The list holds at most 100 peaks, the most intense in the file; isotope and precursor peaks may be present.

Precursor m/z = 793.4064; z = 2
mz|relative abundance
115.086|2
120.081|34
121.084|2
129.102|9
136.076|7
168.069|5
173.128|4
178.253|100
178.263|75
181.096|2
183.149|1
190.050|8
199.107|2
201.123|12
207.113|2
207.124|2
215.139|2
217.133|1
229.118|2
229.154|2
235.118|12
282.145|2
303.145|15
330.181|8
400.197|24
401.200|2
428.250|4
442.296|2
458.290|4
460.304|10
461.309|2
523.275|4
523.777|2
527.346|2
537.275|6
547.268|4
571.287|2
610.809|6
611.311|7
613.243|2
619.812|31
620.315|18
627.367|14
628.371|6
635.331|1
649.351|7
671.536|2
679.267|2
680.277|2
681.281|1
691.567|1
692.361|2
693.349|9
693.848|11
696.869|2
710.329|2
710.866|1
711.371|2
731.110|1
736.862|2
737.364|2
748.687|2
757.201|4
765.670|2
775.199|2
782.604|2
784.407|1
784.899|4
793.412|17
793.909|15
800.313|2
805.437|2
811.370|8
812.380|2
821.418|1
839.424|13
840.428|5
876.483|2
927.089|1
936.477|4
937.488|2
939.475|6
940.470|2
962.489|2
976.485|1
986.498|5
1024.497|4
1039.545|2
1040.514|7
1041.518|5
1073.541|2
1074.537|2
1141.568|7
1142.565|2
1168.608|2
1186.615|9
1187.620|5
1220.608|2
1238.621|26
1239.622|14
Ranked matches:
  LSFPTTKTYFPHF - 99%
PTMs: none | Calculated mass: 1584.7977 Da | Error: +0.4 ppm | Matched intensity: 44% | Backbone bonds with an ion: 12 of 12 | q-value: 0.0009 | Neutral mass: 1584.798 Da
Marked peaks:
120.081	Imm-F
121.084	Imm-F isotope
136.076	Imm-Y
173.128	a2
201.123	b2
303.145	y2
330.181	b3-H2O
400.197	y3
401.200	y3 isotope
428.250	int PTTK
547.268	y4
571.287	y9^2
610.809	y10-H2O^2
611.311	y10-H2O^2 isotope
619.812	y10^2
620.315	y10^2 isotope
692.361	int PTTKTY
693.349	y11^2
693.848	y11^2 isotope
710.329	y5
710.866	b12^2
711.371	b12^2 isotope
736.862	y12^2
737.364	y12^2 isotope
784.407	p-H2O^2
784.899	p-NH3^2
811.370	y6
812.380	y6 isotope
876.483	b8
939.475	y7
1039.545	b9
1040.514	y8
1041.518	y8 isotope
1141.568	y9
1142.565	y9 isotope
1168.608	b10-H2O
1186.615	b10
1187.620	b10 isotope
1220.608	y10-H2O
1238.621	y10
1239.622	y10 isotope

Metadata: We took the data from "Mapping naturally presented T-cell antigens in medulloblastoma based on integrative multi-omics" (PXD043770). The biological source of the sample is Homo sapiens. The sample: material: brain tumor tissue; clinical group: medulloblastoma; extract: HLA class II immunoprecipitation (Tü39 and L243). Protease treatment was omitted before the peptides were measured. The peptide ions were fragmented by HCD; the mass spectrometer was Orbitrap Fusion Lumos.